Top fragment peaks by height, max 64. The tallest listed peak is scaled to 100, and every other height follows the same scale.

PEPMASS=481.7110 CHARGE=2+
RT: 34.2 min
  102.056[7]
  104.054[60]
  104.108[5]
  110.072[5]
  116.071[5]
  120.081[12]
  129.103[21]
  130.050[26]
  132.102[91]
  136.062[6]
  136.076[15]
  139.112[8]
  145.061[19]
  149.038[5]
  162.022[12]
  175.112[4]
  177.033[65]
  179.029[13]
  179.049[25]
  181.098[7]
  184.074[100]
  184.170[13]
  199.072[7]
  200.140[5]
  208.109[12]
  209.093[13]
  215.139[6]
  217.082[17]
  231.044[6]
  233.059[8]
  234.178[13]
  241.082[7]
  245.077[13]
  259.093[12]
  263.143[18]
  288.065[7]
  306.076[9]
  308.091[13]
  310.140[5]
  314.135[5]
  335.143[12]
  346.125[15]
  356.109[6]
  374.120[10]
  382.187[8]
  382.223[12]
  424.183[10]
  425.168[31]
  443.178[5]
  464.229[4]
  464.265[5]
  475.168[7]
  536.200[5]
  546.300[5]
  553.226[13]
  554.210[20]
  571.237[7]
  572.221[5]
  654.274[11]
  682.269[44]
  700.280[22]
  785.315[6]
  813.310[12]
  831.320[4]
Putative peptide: QPTDEEML (fairly confident)
Modifications: none
Mass error: +1.2 ppm
Explained intensity: 43%
Backbone bonds with an ion: 3 of 7
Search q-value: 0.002
Residues whose order the peaks leave open: Q1-E5
Labelled peaks:
  132.102 y_1
  104.054 M immonium
  682.269 b_6-H2O
  425.168 b_4-NH3
  700.280 b_6
  554.210 b_5-NH3
  263.143 y_2
  346.125 internal TDE
  553.226 b_5-H2O
  209.093 b_2-NH3
  208.109 b_2-H2O
  813.310 b_7-H2O
  424.183 b_4-H2O
  374.120 internal DEE
  571.237 b_5
  102.056 E immonium
  475.168 internal TDEE
  356.109 internal DEE-H2O
  314.135 internal PTD
  572.221 internal PTDEE
  310.140 b_3-NH3
  443.178 internal PTDE
  831.320 b_7

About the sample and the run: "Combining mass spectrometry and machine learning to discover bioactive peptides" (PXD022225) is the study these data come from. Organism(s): Mus musculus. No protease digestion was performed before the peptides were measured. These are HCD spectra.